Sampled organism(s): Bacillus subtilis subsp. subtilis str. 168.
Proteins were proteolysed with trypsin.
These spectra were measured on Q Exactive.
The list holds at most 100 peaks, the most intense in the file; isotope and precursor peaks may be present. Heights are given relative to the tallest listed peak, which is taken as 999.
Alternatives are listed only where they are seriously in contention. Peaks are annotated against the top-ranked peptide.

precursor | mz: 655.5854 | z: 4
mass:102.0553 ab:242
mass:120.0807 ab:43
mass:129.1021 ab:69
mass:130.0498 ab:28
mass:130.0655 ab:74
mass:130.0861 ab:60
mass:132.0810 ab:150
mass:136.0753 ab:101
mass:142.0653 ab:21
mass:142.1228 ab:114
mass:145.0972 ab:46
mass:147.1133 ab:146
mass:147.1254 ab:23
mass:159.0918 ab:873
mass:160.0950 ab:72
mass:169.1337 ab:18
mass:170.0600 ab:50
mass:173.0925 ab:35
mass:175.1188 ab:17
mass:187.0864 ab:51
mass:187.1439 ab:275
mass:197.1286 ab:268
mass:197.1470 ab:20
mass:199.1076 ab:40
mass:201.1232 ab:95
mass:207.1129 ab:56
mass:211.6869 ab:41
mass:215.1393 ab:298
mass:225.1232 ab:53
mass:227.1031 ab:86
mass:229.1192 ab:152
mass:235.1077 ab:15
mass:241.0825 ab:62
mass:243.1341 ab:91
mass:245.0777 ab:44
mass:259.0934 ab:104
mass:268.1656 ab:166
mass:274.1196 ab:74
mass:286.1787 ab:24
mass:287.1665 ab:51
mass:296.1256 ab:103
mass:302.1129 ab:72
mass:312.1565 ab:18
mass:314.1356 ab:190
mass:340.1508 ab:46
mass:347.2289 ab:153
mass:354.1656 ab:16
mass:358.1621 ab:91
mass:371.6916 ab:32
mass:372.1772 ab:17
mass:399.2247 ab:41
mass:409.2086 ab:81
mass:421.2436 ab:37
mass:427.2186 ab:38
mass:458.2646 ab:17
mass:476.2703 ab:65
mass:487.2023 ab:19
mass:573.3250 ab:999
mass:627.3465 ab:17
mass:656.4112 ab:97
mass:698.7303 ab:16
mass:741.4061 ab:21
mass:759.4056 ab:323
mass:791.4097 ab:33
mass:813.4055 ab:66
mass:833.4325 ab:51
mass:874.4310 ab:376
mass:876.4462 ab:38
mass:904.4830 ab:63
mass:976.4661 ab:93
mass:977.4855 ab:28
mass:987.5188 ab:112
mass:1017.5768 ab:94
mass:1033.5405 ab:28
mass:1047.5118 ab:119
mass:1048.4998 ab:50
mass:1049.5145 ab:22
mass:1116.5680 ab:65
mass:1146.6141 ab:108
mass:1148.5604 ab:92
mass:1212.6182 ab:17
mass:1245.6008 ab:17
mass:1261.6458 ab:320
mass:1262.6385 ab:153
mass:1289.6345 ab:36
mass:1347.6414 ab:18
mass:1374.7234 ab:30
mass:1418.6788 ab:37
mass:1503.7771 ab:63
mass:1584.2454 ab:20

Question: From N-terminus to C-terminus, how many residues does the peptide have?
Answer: The peptide is 22 residues long.

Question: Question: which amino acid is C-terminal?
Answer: Lysine (K).

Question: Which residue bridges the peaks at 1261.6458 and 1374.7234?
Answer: A difference of 113.0776 is observed; it matches leucine or isoleucine (L/I), residue mass 113.0841.

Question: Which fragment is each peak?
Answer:
  147.1133 y(1) +K
  347.2289 y(3) +SI
  476.2703 y(4) +E
  573.3250 y(5) +P
  287.1665 y(5)^2
  759.4056 y(6) +W
  874.4310 y(7) +D
  987.5188 y(8) +L
  1116.5680 y(9) +E
  1245.6008 y(10) +E
  215.1393 b(2) +IT
  286.1787 b(3) +A
  791.4097 b(7)
  904.4830 b(8) +L
  1017.5768 b(9) +L
  1146.6141 b(10) +E
  1261.6458 b(11) +D
  1374.7234 b(12) +L
  1503.7771 b(13) +E
  129.1021 y(1)-H2O
  130.0861 y(1)-NH3
  458.2646 y(4)-H2O
  371.6916 y(6)-NH3^2
  197.1286 b(2)-H2O
  268.1656 b(3)-H2O
  187.1439 a(2)
  145.0972 int(TA-CO)
  173.0925 int(TA)
  199.1076 int(PE-CO)
  201.1232 int(SI)
  207.1129 int(AY-CO)
  225.1232 int(LE-H2O)
  227.1031 int(PE)
  229.1192 int(DL)
  235.1077 int(AY)
  241.0825 int(EE-H2O)
  243.1341 int(LE)
  245.0777 int(ED)
  259.0934 int(EE)
  274.1196 int(DW-CO)
  296.1256 int(PES-H2O)
  302.1129 int(DW)
  314.1356 int(PES)
  340.1508 int(LED-H2O)
  354.1656 int(LEE-H2O)
  358.1621 int(LED)
  372.1772 int(LEE)
  427.2186 int(PESI)
  487.2023 int(EDLE)
  102.0553 immonium E
  136.0753 immonium Y
  159.0918 immonium W
  160.0950 immonium W+i
  1262.6385 b(11)+i

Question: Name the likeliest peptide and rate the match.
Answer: {"ITAYADRLLEDLEELDWPESIK": "very strong, 99%"}

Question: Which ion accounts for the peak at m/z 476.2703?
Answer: Assignment for m/z 476.2703: y(4), i.e. the last 4 residues (ESIK), charge 1+.